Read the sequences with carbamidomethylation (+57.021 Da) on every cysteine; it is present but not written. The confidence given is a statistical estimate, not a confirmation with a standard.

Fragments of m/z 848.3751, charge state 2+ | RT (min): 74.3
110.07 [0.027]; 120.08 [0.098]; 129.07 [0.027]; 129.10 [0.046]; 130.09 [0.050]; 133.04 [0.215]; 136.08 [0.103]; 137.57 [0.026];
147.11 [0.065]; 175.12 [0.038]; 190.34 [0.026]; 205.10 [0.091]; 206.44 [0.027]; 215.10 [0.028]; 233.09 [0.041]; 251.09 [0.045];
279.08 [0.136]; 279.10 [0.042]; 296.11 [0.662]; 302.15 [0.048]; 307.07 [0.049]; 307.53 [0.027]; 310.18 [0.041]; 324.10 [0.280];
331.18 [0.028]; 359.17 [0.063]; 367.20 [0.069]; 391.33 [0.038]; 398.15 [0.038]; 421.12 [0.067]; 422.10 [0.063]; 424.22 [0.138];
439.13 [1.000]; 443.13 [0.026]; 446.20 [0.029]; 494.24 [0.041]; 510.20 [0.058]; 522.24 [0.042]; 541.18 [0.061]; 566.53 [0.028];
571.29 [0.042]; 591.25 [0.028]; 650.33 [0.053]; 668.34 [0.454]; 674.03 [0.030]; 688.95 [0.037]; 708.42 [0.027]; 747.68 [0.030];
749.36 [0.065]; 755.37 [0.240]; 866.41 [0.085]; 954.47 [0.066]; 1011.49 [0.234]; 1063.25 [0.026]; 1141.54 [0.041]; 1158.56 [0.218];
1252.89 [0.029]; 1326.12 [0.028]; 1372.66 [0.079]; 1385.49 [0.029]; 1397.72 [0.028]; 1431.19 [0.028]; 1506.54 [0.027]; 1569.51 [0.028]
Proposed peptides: {"CYDVFGAQSPFGGYK": "high, 99%"}
Chemical formula: C78H106N18O23S | Calculated mass: 1694.7399 Da | Bonds covered: 12 of 14 | Stretches of unproven order: C1-Y2, A7-Q8
Labelled peaks: 147.11 = y1, 310.18 = y2, 367.20 = y3, 424.22 = y4, 571.29 = y5, 668.34 = y6, 755.37 = y7, 954.47 = y9, 1011.49 = y10, 1158.56 = y11, 1372.66 = y13, 324.10 = b2, 439.13 = b3, 129.10 = y1-H2O, 130.09 = y1-NH3, 866.41 = y8-NH3, 421.12 = b3-H2O, 133.04 = a1, 296.11 = a2, 129.07 = GA internal, 205.10 = FG internal, 215.10 = DV internal, 279.10 = YD internal, 302.15 = PFG internal, 359.17 = PFGG internal, 522.24 = PFGGY internal, 120.08 = immonium F, 136.08 = immonium Y

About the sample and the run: Species of origin: Homo sapiens. Conditions of this sample: clinical group: histologically normal; time: adult; material: heart; extract: basic reversed-phase peptide fractionation; method: basic reversed-phase fractionation, LTQ Orbitrap Elite; fraction: 22. Fragmentation: HCD.